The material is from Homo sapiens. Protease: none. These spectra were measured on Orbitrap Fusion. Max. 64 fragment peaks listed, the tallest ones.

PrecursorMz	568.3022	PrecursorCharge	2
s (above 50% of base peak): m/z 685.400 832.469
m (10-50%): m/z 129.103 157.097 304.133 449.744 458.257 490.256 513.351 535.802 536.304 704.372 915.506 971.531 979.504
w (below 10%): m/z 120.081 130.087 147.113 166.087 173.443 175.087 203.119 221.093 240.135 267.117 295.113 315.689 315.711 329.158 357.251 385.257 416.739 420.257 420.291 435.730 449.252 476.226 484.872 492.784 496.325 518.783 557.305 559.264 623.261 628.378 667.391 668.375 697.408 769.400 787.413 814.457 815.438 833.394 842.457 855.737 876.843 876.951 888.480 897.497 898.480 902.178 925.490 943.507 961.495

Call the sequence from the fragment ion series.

Precursor at m/z 568.3022 and 2+, hence neutral mass 1134.590 Da.

Start at 19.018 (water plus a proton) and follow the y series from the C-terminus:
y1 147.113: +128.095 = K
y3 357.251: +210.138 = a gap, perhaps L/I + P
y4 513.351: +156.100 = R
y5 628.378: +115.027 = D
y6 685.400: +57.022 = G
y7 832.469: +147.069 = F
y8 979.504: +147.035 = M(+15.99)
What is left from the last y ion to MH+: 156.09 = a gap, perhaps R, or G + V

Reading the b ions from the N-terminus, with a proton (1.007) as the start:
b 157.097: +156.090 = a gap, perhaps R, or G + V
b 304.133: +147.036 = M(+15.99)

What the steps support is {156.090}M(ox)FGDR{210.138}K; they leave the rest open.

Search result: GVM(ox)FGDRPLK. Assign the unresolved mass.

156.090: GV, 156.090 by calculation
210.138: PL, 210.137 by calculation
Its calculated mass is 1134.586 Da, and the precursor gives 1134.590.

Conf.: 99%
Fragment assignments: imm(F) at 120.081; a2 at 129.103; y1-NH3 at 130.087; y1 at 147.113; b2 at 157.097; b3-CH4SO at 240.135; int M(ox)F-CO at 267.117; int M(ox)F at 295.113; b3 at 304.133; int GDR at 329.158; y3 at 357.251; y7^2+ at 416.739; y8-CH4SO^2+ at 458.257; int FGDR at 476.226; y8^2+ at 490.256; y4-NH3 at 496.325; y4 at 513.351; precursor-CH4SO^2+ at 536.304; y5 at 628.378; y6-H2O at 667.391; y6-NH3 at 668.375; y6 at 685.400; y7-H2O at 814.457; y7-NH3 at 815.438; y7 at 832.469; y8-CH4SO at 915.506; b9-CH4SO at 925.490; y8-H2O at 961.495; y8 at 979.504